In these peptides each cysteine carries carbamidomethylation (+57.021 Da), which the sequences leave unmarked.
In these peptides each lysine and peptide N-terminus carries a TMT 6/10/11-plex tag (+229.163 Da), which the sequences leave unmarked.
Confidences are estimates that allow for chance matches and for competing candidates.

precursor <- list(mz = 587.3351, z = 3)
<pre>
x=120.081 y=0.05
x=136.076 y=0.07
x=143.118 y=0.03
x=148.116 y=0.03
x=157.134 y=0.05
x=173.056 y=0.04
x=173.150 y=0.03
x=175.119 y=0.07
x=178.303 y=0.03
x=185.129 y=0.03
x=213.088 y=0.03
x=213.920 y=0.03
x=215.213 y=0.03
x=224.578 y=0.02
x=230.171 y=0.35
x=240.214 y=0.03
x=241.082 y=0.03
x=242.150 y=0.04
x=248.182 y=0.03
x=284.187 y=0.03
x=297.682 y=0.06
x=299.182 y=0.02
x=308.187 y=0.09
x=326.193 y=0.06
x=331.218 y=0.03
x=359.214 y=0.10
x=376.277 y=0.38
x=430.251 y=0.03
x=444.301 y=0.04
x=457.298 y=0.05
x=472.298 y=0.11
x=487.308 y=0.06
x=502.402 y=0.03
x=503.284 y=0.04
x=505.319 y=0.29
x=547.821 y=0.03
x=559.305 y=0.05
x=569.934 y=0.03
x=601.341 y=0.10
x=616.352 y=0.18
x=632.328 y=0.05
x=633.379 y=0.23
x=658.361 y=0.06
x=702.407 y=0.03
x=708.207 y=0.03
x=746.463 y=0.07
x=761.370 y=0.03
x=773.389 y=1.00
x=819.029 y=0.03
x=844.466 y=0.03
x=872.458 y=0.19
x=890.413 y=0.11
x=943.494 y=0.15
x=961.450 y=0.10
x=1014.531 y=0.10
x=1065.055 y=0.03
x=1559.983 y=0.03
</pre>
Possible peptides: {"ELEGDVAALQEK": "99%"}
Mods: only the fixed ones
Formula: C71[13C]8H132N16[15N]2O26
Taxon: Mus musculus
Order not shown by the fragments: none
Explained peaks: int AL-CO 157.134 | int GD 173.056 | int AL 185.129 | cleaved tag 230.171 | int LQ 242.150 | y3-H2O(2+) 308.187 | a1 331.218 | b1 359.214 | y1 376.277 | a2 444.301 | b2 472.298 | y2-H2O 487.308 | y2 505.319 | b3 601.341 | y3-NH3 616.352 | y3 633.379 | b4 658.361 | y4 746.463 | b5 773.389 | a6 844.466 | b6 872.458 | b7 943.494 | b8 1014.531

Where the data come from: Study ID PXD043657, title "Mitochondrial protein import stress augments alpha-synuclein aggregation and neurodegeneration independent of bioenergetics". The material is from Mus musculus. Recorded for this sample: material: spinal cord, Triton X-100 insoluble fraction; extract: 0.5% Triton X-100 insoluble fraction. Protease used: trypsin. MS/MS acquired on Orbitrap Fusion Lumos.